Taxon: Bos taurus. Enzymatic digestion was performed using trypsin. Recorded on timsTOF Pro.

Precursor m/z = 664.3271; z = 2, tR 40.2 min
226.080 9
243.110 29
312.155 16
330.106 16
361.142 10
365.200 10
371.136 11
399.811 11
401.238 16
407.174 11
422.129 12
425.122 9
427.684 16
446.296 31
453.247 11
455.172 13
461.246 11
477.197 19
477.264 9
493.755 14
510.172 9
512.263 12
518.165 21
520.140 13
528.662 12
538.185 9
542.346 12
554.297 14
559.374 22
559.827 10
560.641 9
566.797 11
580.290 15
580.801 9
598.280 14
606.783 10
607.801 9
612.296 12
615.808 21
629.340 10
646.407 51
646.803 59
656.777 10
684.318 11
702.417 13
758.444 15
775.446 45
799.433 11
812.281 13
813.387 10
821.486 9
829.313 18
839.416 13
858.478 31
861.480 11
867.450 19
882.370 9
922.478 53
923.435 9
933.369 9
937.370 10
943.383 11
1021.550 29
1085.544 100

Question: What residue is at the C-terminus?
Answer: That is lysine (K).

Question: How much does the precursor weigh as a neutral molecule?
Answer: 1326.640 Da, which is the difference m/z − 1.00728 multiplied by 2.

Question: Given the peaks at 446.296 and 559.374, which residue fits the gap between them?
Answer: Between the peaks lies a gap of 113.078, matching leucine or isoleucine (L/I), for which the residue mass is 113.084.

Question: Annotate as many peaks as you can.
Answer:
- 446.296: y4
- 559.374: y5
- 646.407: y6
- 775.446: y7
- 922.478: y8
- 1085.544: y9
- 243.110: b2
- 882.370: b7
- 542.346: y5-NH3
- 1021.550: y9-CH4SO
- 226.080: b2-NH3
- 401.238: int(SISL)
- 477.197: int(M[Oxidation]ESI)

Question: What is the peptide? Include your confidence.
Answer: NQYM[Oxidation]ESISLVK - 0.99

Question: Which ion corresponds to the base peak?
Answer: The peak at m/z 1085.544 is y9: the last 9 residues (YMESISLVK), charge 1+.

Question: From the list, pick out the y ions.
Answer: y4, y5, y6, y7, y8 and y9.